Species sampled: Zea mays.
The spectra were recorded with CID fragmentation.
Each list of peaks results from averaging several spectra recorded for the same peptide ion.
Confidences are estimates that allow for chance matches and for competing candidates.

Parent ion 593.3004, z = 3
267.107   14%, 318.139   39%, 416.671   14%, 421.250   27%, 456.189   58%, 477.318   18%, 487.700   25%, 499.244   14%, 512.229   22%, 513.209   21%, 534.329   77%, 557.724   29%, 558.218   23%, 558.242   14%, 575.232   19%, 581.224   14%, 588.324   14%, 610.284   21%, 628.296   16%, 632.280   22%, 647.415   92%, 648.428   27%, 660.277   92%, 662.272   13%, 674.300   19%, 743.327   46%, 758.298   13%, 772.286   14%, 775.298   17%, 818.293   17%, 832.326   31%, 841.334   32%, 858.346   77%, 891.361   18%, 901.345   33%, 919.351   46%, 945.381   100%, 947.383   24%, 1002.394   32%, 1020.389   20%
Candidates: {"HLLLGIWSDDESAGHK": "99%"}
Formula: C79H120N22O25
Monoisotopic mass: 1776.8795 Da
Explained intensity: 45%
Fragment matches: 499.244 (y5), 628.296 (y6), 743.327 (y7), 858.346 (y8), 945.381 (y9), 477.318 (b4), 534.329 (b5), 647.415 (b6), 610.284 (y6-18), 841.334 (y8-17), 557.724 (y10-17^2+), 558.218 (y10-17^2+ 13C), 648.428 (b6 13C)